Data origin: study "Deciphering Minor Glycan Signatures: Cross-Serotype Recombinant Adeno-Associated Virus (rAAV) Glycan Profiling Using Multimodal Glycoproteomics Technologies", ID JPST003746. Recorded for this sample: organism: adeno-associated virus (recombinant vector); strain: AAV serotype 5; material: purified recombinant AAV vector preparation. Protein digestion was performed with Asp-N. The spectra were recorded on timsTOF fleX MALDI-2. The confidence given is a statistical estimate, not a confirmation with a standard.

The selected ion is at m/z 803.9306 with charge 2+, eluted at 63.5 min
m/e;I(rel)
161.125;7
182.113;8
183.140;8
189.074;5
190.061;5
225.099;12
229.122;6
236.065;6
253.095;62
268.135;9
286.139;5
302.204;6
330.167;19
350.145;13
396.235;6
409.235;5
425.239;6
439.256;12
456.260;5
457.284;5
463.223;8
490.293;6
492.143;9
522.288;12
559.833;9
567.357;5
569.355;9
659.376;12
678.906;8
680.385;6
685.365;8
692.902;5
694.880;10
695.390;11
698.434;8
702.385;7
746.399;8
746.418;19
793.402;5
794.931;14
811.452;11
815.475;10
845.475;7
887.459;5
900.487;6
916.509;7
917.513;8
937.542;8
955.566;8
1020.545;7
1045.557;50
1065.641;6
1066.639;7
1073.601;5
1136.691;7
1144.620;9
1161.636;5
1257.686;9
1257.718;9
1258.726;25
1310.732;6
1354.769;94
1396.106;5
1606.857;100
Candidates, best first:
#1 DHPIVETLRQKAEA (confidence 0.99)
PTMs: none; Calculated mass: 1605.8475 Da; Precursor mass error: -0.5 ppm; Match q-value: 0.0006; Order not fixed by the main ion series: R9-K11, E13-A14
Identified fragments:
m/z 702.385: y6
m/z 815.475: y7
m/z 916.509: y8
m/z 1045.557: y9
m/z 1144.620: y10
m/z 1257.718: y11
m/z 1354.769: y12
m/z 746.418: y13^2
m/z 253.095: b2
m/z 350.145: b3
m/z 463.223: b4
m/z 659.376: b11^2
m/z 694.880: b12^2
m/z 685.365: y6-NH3
m/z 887.459: b8-H2O
m/z 522.288: b9-H2O^2
m/z 225.099: a2
m/z 794.931: precursor-H2O^2
m/z 1606.857: precursor
m/z 330.167: int VET
m/z 439.256: int PIVE
m/z 917.513: y8 13C